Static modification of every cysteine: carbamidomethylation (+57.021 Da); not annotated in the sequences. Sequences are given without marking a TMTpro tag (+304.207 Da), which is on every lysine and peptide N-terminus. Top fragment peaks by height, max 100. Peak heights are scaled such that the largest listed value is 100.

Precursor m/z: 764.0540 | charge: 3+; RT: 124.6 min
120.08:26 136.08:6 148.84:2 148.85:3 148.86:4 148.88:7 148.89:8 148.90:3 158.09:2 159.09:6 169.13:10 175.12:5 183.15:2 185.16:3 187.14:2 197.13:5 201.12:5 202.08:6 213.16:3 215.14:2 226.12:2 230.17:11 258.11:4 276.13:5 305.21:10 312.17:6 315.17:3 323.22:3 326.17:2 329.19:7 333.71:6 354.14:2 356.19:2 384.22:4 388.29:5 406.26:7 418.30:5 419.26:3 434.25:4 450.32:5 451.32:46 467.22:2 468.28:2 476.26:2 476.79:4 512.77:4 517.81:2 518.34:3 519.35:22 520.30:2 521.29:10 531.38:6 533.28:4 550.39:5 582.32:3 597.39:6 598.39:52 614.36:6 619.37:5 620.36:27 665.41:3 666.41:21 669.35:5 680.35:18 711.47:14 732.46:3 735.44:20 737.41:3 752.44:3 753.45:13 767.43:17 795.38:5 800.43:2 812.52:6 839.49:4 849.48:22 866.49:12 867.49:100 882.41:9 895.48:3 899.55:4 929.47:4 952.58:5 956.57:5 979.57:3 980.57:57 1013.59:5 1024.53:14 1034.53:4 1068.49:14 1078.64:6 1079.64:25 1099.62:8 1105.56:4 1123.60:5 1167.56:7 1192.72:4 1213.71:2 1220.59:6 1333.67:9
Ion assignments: [(175.12, "y1 +R"), (329.19, "y3 +PG"), (476.26, "y4 +F"), (533.28, "y5 +G"), (680.35, "y6 +F"), (795.38, "y7 +D"), (882.41, "y8 +S"), (1068.49, "y9 +W"), (1167.56, "y10 +V"), (406.26, "b1 +T"), (521.29, "b2 +D"), (620.36, "b3 +V"), (767.43, "b4 +F"), (895.48, "b5 +Q"), (1024.53, "b6 +E"), (1123.60, "b7 +V"), (158.09, "y1-NH3"), (312.17, "y3-NH3"), (120.08, "F immonium"), (159.09, "W immonium"), (305.21, "tag ion")]
Sequences that fit:
1. TDVFQEVVWSDFGFPGR (confident)
Modified residues: only the fixed ones
Formula: C101[13C]7H153N23[15N]2O30
Precursor mass error: +0.5 ppm
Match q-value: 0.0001
Source protein: HSPB1-associated protein 1 (Hspbap1, Q8BK58)
Measured neutral mass: 2289.140 Da
Probable co-eluting peptide: TLFSNIVLSGGSTLFK/3 at m/z 764.79, with y1 451.32, b2 519.35, y2 598.39, b3 666.41, y3 711.47, b4 753.45, y4 812.52, b5 867.49, y5 899.55, y6 956.57, b6 980.57, y7 1013.59, b7 1079.64, b8 1192.72, y9 1213.71

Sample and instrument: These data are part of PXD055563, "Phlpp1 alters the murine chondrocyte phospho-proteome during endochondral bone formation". The sample originates from Mus musculus. Recorded for this sample: material: chondrocytes; extract: total protein (unenriched); fraction: 07. Proteolysis was carried out with trypsin. Which instrument? Orbitrap Fusion Lumos.